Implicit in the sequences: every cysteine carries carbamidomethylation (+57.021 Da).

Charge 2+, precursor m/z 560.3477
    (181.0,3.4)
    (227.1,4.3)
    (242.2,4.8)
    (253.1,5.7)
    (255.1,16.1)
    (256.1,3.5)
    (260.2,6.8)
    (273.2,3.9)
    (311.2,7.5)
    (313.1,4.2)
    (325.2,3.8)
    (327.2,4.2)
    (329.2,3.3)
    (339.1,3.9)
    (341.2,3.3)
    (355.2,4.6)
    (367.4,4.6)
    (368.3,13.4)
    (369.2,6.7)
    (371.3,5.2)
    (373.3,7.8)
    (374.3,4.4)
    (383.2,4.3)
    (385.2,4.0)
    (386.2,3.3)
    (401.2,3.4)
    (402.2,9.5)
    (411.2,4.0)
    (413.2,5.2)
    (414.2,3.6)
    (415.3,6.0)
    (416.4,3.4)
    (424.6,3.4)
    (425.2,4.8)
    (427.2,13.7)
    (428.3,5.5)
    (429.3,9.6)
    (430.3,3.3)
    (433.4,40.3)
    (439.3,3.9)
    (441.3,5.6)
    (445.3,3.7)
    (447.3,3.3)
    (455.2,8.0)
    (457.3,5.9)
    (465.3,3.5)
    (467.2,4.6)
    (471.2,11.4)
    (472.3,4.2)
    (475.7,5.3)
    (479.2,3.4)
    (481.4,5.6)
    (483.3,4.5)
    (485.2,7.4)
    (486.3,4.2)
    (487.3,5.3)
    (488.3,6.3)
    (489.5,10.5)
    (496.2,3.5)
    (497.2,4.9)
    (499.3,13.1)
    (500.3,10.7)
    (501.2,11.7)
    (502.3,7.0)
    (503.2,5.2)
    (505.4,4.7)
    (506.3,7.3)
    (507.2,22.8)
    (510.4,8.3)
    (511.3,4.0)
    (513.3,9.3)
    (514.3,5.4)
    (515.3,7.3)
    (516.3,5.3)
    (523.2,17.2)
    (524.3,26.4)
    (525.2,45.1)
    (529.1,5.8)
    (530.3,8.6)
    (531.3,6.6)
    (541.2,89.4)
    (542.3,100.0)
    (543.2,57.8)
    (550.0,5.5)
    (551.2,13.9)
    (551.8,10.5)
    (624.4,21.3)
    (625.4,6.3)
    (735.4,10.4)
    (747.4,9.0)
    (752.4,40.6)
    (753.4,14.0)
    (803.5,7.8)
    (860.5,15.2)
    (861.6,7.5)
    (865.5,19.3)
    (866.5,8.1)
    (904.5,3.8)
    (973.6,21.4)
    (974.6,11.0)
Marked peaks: 260.2 y2 +LK, 373.3 y3 +I, 510.4 y4 +H, 624.4 y5 +N, 752.4 y6 +Q, 865.5 y7 +L, 433.4 y7^2, 255.1 b2 +(+27.99)-LI, 368.3 b3 +L, 747.4 b6 +QNH, 860.5 b7 +I, 973.6 b8 +L, 242.2 y2-H2O, 735.4 y6-NH3, 479.2 b4-NH3, 227.1 a2, 551.2 p-H2O^2, 625.4 y5 M+1, 753.4 y6 M+1, 861.6 b7 M+1, 866.5 y7 M+1, 974.6 b8 M+1
Best candidate: (+27.99)-LILQNHILK [moderate]
Precursor neutral mass: 1118.681 Da

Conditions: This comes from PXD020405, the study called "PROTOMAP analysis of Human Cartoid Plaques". In terms of species, the sample is from Homo sapiens. Recorded for this sample: material: carotid atherosclerotic plaque tissue; clinical group: carotid atherosclerosis; method: SDS-PAGE in-gel tryptic digest, label-free LC-MS/MS; fraction: gel band 7. The digestion used trypsin. Fragmentation by CID. The fragment scans are low resolution (about ±0.5 m/z).